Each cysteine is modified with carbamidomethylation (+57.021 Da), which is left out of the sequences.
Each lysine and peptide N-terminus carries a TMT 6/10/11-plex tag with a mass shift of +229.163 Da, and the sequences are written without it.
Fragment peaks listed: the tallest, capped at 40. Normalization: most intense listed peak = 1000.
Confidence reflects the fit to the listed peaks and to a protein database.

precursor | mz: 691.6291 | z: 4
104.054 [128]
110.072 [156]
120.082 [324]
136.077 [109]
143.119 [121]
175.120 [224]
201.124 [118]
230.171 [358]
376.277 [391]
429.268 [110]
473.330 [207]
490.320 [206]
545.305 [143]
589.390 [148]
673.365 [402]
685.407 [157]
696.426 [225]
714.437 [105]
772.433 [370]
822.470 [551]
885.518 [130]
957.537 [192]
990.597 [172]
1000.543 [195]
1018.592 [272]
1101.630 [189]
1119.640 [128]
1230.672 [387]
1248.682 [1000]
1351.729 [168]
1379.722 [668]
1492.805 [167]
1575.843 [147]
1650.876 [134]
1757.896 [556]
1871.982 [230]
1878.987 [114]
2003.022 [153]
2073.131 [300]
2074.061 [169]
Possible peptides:
  VQVEHPVTEMITGIDIVQEQIR | 99%
Modified residues: only the fixed ones | Chemical formula: C118[13C]4H204N31[15N]O38S | Calculated mass: 2762.4840 Da | Error: +1.2 ppm | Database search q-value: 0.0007 | Protein's organism: Cupriavidus necator
Ions assigned: 175.120 is y1 | 545.305 is y4 | 673.365 is y5 | 772.433 is y6 | 885.518 is y7 | 1000.543 is y8 | 685.407 is b4 | 822.470 is b5 | 1018.592 is b7 | 1119.640 is b8 | 1248.682 is b9 | 1379.722 is b10 | 1492.805 is b11 | 1650.876 is b13 | 1878.987 is b15 | 1101.630 is b8-H2O | 1230.672 is b9-H2O | 1575.843 is b12-H2O | 2073.131 is b17-H2O | 990.597 is a7 | 1351.729 is a10 | 201.124 is internal VT | 104.054 is M immonium | 110.072 is H immonium | 230.171 is tag ion

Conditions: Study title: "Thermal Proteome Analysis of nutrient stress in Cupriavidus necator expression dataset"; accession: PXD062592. Species: Cupriavidus necator H16. Conditions of this sample: strain: H16; material: cells. The proteins were cleaved with trypsin. The instrument in this experiment was Q Exactive. Peaks come from MaxQuant's processed lists, in which most multiply charged fragments are given as 1+.